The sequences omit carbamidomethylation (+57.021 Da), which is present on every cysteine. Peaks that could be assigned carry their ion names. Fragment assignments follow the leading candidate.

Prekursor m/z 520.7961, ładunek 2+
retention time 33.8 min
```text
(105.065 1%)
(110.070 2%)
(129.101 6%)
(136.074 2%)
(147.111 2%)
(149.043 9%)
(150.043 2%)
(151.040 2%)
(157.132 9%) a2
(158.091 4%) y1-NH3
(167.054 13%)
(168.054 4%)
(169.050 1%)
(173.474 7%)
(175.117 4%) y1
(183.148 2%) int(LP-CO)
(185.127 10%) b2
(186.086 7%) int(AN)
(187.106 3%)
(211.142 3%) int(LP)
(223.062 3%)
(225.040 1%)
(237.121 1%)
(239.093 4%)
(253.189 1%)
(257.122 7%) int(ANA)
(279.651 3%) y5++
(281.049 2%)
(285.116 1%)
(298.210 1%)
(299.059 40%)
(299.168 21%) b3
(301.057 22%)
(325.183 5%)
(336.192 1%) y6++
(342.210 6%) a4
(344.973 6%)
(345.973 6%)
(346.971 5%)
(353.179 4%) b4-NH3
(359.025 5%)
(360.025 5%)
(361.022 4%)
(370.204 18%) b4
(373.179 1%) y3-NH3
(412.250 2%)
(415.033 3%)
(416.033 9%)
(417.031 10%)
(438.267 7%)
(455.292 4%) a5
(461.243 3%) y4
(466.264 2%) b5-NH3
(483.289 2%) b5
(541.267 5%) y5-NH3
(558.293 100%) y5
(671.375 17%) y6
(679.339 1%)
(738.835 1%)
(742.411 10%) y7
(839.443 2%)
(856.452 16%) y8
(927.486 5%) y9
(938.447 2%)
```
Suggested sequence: LANALPASQR - 0.99
Modified residues: none
Elemental formula: C44H77N15O14
Explained intensity: 56%
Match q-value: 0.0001
Stretches of unproven order: A7-Q9

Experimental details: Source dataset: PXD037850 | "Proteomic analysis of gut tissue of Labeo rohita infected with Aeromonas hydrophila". The sample under study is from Labeo rohita. Recorded for this sample: material: intestine tissue; treatment: vehicle (PBS injection); time: 48 hours post infection. The sample was digested using trypsin. Run on Orbitrap Fusion, fragmented with HCD.